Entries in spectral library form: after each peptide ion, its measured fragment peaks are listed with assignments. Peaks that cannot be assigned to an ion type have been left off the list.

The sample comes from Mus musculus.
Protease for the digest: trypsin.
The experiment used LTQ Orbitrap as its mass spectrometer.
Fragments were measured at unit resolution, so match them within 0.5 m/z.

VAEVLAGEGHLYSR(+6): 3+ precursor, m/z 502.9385
171.1 | 6 = b2
300.1 | 4 = b3
399.2 | 5 = b4
431.3 | 5 = y3
434.3 | 5 = y7++
462.9 | 40 = y8++
512.4 | 4 = b5
544.4 | 4 = y4
554.8 | 34 = y10++
583.2 | 10 = b6
604.5 | 28 = y11++
659.9 | 8 = y12-H2O++
668.8 | 100 = y12++
704.5 | 25 = y13++
738.4 | 3 = y6
Estimated confidence: very high

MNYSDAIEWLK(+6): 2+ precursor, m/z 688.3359
246.2 | 19 = b2
266.3 | 7 = y2
409.3 | 28 = b3
452.5 | 15 = y3
496.4 | 7 = b4
565.9 | 7 = y9++
581.5 | 53 = y4
611.3 | 13 = b5
612.4 | 7 = b5 iso1
622.8 | 9 = y10++
665.4 | 10 = b6-NH3
679.6 | 54 = parent-H2O++
765.5 | 30 = y6
777.5 | 7 = b7-H2O
778.4 | 25 = b7-NH3
795.4 | 18 = b7
880.6 | 40 = y7
881.6 | 5 = y7 iso1
924.5 | 12 = b8
967.5 | 86 = y8
968.5 | 6 = y8 iso1
1093.5 | 8 = b9-NH3
1110.5 | 8 = b9
1112.7 | 6 = y9-H2O
1130.7 | 100 = y9
1131.8 | 12 = y9 iso1
1206.6 | 8 = b10-NH3
1223.4 | 15 = b10
1244.7 | 20 = y10
Estimated confidence: very high

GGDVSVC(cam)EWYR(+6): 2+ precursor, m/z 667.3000
230.2 | 6 = b3
301.3 | 11 = a4
329.1 | 15 = b4
344.3 | 23 = y2
398.2 | 11 = b5-H2O
416.2 | 7 = b5
515.3 | 15 = b6
530.6 | 14 = y3
657.2 | 5 = b7-H2O
658.3 | 56 = parent-H2O++
786.4 | 4 = b8-H2O
801.5 | 5 = y5-H2O
804.4 | 8 = b8
819.5 | 91 = y5
820.5 | 4 = y5 iso1
918.7 | 37 = y6
972.5 | 5 = b9-H2O
990.4 | 14 = b9
1005.6 | 100 = y7
1104.7 | 4 = y8
1153.5 | 14 = b10
Estimated confidence: very high